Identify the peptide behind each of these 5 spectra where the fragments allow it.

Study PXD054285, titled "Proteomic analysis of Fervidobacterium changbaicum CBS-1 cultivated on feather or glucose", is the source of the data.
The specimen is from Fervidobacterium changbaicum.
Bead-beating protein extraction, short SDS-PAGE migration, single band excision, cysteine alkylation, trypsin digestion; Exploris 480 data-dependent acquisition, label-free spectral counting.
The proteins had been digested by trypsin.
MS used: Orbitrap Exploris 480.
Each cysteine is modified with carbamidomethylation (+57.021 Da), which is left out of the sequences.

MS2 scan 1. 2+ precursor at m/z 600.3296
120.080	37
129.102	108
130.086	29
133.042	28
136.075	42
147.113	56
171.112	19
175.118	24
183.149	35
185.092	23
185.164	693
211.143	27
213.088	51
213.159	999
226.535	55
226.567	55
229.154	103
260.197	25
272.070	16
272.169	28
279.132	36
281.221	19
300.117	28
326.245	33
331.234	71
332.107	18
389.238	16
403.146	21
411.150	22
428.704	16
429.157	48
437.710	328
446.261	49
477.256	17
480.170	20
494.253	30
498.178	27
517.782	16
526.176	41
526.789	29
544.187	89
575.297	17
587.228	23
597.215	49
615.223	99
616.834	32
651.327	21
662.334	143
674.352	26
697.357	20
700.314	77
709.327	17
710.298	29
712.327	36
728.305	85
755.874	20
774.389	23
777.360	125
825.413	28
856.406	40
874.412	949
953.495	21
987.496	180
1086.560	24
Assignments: y1 +K 147.113; y2 +L 260.197; y3 +A 331.234; y4 +D 446.261; y5 +E 575.297; y6 +S 662.334; y7 +D 777.360; y8 +P 874.412; y8(2+) 437.710; y9 +I 987.496; y9(2+) 494.253; y10 +V 1086.560; b2 +IV 213.159; b3 +I 326.245; y1-18 129.102; y1-17 130.086; y8-18 856.406; y8-18(2+) 428.704; a2 185.164; int IP-28 183.149; int PD-28 185.092; int IP 211.143; int PD 213.088; int PDS 300.117; int DSE 332.107; int SEDA 403.146; int PDSE 429.157; int PDSED 544.187; int PDSEDA 615.223
Interpretation: IVIPDSEDALK
Estimated probability: 0.99
Elemental formula: C53H90N12O19
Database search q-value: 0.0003
Taxon: Fervidobacterium changbaicum
Neutral mass: 1198.645 Da

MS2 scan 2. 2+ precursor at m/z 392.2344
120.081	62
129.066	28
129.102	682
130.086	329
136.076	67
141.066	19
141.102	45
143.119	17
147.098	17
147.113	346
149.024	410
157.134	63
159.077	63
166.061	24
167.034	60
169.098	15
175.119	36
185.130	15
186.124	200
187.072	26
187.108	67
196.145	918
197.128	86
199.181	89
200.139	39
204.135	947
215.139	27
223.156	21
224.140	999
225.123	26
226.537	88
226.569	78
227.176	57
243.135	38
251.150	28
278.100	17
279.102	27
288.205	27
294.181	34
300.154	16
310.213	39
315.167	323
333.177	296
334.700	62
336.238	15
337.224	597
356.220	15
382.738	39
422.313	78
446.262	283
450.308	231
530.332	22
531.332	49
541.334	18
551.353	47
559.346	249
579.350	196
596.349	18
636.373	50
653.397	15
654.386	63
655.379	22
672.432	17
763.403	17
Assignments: y1 +K 147.113; y2 +G 204.135; y3 +E 333.177; y4 +I 446.262; y5 +I 559.346; y6 +L 672.432; b2 +(-17.03)-QL 225.123; y1-18 129.102; y1-17 130.086; y2-18 186.124; y2-17 187.108; y3-18 315.167; y5-18 541.334; a2 197.128; a3 310.213; int IEG 300.154; int IIE 356.220
Interpretation: (-17.03)-QLIIEGK
Estimated probability: 0.80
Other possibilities: (-17.03)-QLLIEGK (0.15)
I/L variants: identical fragment masses.
Neutral mass: 782.454 Da

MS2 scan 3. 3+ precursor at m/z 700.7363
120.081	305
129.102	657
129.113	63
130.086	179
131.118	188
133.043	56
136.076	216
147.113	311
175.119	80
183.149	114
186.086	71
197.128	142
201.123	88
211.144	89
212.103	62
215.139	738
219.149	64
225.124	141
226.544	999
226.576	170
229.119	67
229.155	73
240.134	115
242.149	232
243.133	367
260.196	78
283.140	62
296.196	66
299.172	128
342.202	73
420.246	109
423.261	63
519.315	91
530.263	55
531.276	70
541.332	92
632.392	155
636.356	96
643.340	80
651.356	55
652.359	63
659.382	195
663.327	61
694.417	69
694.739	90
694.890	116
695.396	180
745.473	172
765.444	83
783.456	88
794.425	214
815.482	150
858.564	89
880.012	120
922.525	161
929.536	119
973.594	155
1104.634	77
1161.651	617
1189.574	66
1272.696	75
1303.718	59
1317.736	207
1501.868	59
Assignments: y1 +K 147.113; y2 +L 260.196; y3 +Y 423.261; y6 +ELE 794.425; y7 +K 922.525; y11 1317.736; y11(2+) 659.382; y12(2+) +A 694.890; y13 +L 1501.868; y14(2+) +K 815.482; y15(2+) +E 880.012; y16(2+) +V 929.536; b2 +EI 243.133; b3 +V 342.202; b7 783.456; y1-18 129.102; y1-17 130.086; b2-18 225.124; b6-18 694.417; b6-17 695.396; b7-18 765.444; b11-17 1161.651; a2 215.139; precursor-18(3+) 694.739; int NA 186.086; int VE-28 201.123; int PN 212.103; int VE 229.119; int APN 283.140; int NAL 299.172; immonium Y 136.076
Interpretation: EIVEKLAPNALKELEYLK
Estimated probability: 0.99
Elemental formula: C97H162N22O29
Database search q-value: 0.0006
Taxon: Fervidobacterium changbaicum
Neutral mass: 2099.187 Da

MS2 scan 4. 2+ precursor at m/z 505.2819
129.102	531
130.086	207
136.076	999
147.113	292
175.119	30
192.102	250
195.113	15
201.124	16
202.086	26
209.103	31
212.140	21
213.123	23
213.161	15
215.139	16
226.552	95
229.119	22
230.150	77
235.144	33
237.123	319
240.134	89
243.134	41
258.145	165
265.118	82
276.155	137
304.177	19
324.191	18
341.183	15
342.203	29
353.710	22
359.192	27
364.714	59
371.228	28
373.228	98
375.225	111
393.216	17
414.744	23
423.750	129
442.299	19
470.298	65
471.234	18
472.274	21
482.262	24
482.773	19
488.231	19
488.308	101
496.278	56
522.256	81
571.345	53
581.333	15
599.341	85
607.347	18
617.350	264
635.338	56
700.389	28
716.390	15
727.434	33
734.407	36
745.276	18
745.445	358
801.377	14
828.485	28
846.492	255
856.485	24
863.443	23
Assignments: y1 +K 147.113; y2 +E 276.155; y3 +V 375.225; y4 +I 488.308; y5 +E 617.350; y6 +K 745.445; y6(2+) 373.228; y7 +T 846.492; y7(2+) 423.750; b2 +YT 265.118; b3 +K 393.216; b4 +E 522.256; b5 +I 635.338; b6 +V 734.407; b7 +E 863.443; y1-18 129.102; y1-17 130.086; y2-18 258.145; y4-18 470.298; y5-18 599.341; y6-18 727.434; y6-17(2+) 364.714; y7-18 828.485; y7-18(2+) 414.744; b6-17(2+) 359.192; a2 237.123; a5 607.347; precursor-18(2+) 496.278; int VE-28 201.124; int TK-18 212.140; int IV 213.161; int EI-28 215.139; int VE 229.119; int TK 230.150; int EI 243.134; int EIV-18 324.191; int EIV 342.203; int KEI 371.228; int TKEI 472.274; immonium Y 136.076
Interpretation: YTKEIVEK
Estimated probability: 0.99
Elemental formula: C46H76N10O15
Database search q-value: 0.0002
Taxon: Fervidobacterium changbaicum
Neutral mass: 1008.549 Da

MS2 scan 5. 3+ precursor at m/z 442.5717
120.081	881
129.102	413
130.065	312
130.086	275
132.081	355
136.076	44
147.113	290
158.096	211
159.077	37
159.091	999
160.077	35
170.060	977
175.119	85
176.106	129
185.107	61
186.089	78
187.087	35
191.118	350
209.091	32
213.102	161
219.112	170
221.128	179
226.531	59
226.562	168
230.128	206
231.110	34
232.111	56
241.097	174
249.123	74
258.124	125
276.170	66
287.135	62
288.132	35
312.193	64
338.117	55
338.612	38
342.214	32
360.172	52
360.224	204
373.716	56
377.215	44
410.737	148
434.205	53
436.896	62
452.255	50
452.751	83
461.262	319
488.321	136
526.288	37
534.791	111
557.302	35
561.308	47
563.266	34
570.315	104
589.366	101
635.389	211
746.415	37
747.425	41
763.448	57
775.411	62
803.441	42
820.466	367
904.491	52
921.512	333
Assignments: y1 +K 147.113; y4 +GGV 360.224; y5 +K 488.321; y6 +F 635.389; y7 +Q 763.448; y8 +G 820.466; y8(2+) 410.737; y9 +T 921.512; y9(2+) 461.262; y10(2+) +F 534.791; y11(2+) +A 570.315; b2 +WA 258.124; b5 +FTG 563.266; y1-18 129.102; y1-17 130.086; y4-18 342.214; y7-17 746.415; y7-17(2+) 373.716; y8-17 803.441; y9-17 904.491; y9-18(2+) 452.255; y9-17(2+) 452.751; y10-17(2+) 526.288; y11-18(2+) 561.308; a2 230.128; precursor-17(3+) 436.896; int TG 159.077; int GQ 186.089; int AF-28 191.118; int AF 219.112; int FT-28 221.128; int FT 249.123; int FK 276.170; int TGQ 287.135; int FTGQ 434.205; immonium F 120.081; immonium W 159.091
Interpretation: WAFTGQFKGGVK
Estimated probability: 0.99
Elemental formula: C64H92N16O15
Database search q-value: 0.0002
Taxon: Fervidobacterium changbaicum
Neutral mass: 1324.693 Da